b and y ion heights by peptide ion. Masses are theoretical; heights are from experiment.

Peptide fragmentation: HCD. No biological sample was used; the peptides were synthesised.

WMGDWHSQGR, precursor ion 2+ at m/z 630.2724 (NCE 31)
175.1190 (9) y1
232.1404 (7) y2
292.6486 (7) y5(2+)
318.1271 (9) b2
360.1990 (9) y3
375.1485 (3) b3
385.6883 (13) y6(2+)
443.2017 (4) y7(2+)
447.2310 (48) y4
471.7125 (35) y8(2+)
490.1755 (6) b4
537.2327 (35) y9(2+)
584.2899 (46) y5
770.3693 (44) y6
813.3137 (5) b6
885.3962 (9) y7
900.3458 (2) b7
942.4177 (100) y8
1073.4581 (29) y9

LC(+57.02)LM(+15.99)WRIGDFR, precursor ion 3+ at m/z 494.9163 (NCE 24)
175.1190 (3) y1
274.1220 (23) b2
322.1874 (47) y2
382.2141 (2) y6(2+)
387.2061 (2) b3
438.7146 (1) b6(2+)
475.2538 (7) y7(2+)
494.2358 (4) y4
495.2566 (58) b7(2+)
534.2415 (2) b4
548.7715 (13) y8(2+)
581.2808 (11) b9(2+)
605.3135 (100) y9(2+)
607.3198 (1) y5
685.3288 (79) y10(2+)

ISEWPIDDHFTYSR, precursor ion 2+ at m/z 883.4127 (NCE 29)
175.1190 (10) y1
201.1234 (8) b2
330.1660 (16) b3
516.2453 (3) b4
625.7936 (66) y10(2+)
673.3304 (4) y5
718.8333 (22) y11(2+)
810.3893 (22) y6
925.4163 (14) y7
1040.4432 (18) y8
1153.5272 (11) y9
1250.5801 (100) y10
1436.6593 (3) y11

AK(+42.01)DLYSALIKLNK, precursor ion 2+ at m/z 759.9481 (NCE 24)
147.1128 (33) y1
242.1499 (73) b2
261.1557 (31) y2
357.1768 (84) b3
374.2398 (21) y3
470.2609 (48) b4
502.3347 (48) y4
581.8633 (5) y10(2+)
615.4188 (26) y5
633.3243 (23) b5
639.3768 (18) y11(2+)
686.8954 (6) b12(2+)
720.3563 (13) b6
724.4296 (35) y12(2+)
791.3934 (17) b7
799.5400 (30) y7
886.5720 (86) y8
904.4775 (24) b8
1017.5615 (21) b9
1049.6354 (94) y9
1162.7194 (39) y10
1258.7406 (18) b11
1277.7463 (100) y11
1372.7834 (21) b12

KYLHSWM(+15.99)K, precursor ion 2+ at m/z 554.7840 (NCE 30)
147.1128 (43) y1
292.1656 (30) b2
294.1482 (43) y2
352.6629 (20) y5(2+)
405.2496 (33) b3
408.2136 (5) b6(2+)
409.2049 (18) y6(2+)
480.2275 (23) y3
481.7313 (23) b7(2+)
490.7366 (33) y7(2+)
542.3085 (50) b4
567.2595 (80) y4
629.3406 (12) b5
704.3185 (88) y5
815.4199 (23) b6
817.4025 (100) y6
962.4553 (30) b7
980.4658 (100) y7

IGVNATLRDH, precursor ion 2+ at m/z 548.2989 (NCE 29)
156.0768 (37) y1
171.1128 (34) b2
270.1812 (19) b3
271.1037 (10) y2
321.1719 (2) y5(2+)
356.6905 (4) y6(2+)
384.2242 (12) b4
413.7119 (59) y7(2+)
427.2048 (17) y3
455.2613 (8) b5
463.2462 (56) y8(2+)
470.7642 (3) b9(2+)
491.7569 (100) y9(2+)
540.2889 (50) y4
556.3090 (3) b6
641.3365 (64) y5
712.3737 (46) y6
825.4941 (5) b8
826.4166 (78) y7
925.4850 (8) y8
940.5211 (17) b9
982.5065 (26) y9

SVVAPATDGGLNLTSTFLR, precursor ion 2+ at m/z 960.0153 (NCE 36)
175.1190 (16) y1
187.1077 (100) b2
286.1761 (63) b3
288.2030 (10) y2
357.2133 (7) b4
623.3511 (11) y5
724.3988 (25) y6
781.9123 (8) y15(2+)
837.4828 (17) y7
916.4993 (8) y18(2+)
951.5258 (34) y8
1064.6099 (12) y9
1121.6313 (8) y10
1178.6528 (93) y11
1293.6797 (32) y12
1394.7274 (31) y13
1465.7645 (30) y14
1562.8173 (81) y15
1633.8544 (10) y16

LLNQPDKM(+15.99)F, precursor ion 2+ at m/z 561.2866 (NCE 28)
166.0863 (10) y1
227.1754 (31) b2
313.1216 (11) y2
341.2183 (11) b3
441.2166 (7) y3
448.2025 (6) y7(2+)
469.2769 (11) b4
478.7471 (3) b8(2+)
504.7446 (5) y8(2+)
556.2436 (3) y4
653.2963 (100) y5
781.3549 (4) y6
809.4516 (12) b7
895.3978 (41) y7
956.4870 (6) b8
1008.4819 (8) y8

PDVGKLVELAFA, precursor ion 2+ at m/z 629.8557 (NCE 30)
213.0870 (32) b2
237.1234 (100) y2
308.1605 (7) y3
312.1554 (14) b3
369.1768 (18) b4
419.7371 (7) b8(2+)
476.2791 (20) b9(2+)
497.2718 (11) b5
511.7977 (31) b10(2+)
585.3319 (5) b11(2+)
610.3559 (12) b6
709.4243 (15) b7
838.4669 (17) b8
947.5560 (5) y9
951.5510 (22) b9
1022.5881 (79) b10
1046.6245 (5) y10
1161.6514 (3) y11

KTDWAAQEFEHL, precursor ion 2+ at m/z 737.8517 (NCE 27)
230.1499 (17) b2
269.1608 (100) y2
345.1768 (39) b3
398.2034 (17) y3
531.2562 (13) b4
545.2719 (26) y4
602.2933 (22) b5
672.3044 (91) b11(2+)
673.3304 (13) b6
674.3144 (22) y5
801.3890 (13) b7
802.3730 (22) y6
873.4101 (48) y7
930.4316 (17) b8
944.4472 (43) y8
1077.5000 (13) b9
1130.5265 (39) y9
1206.5426 (65) b10
1245.5535 (43) y10
1346.6012 (48) y11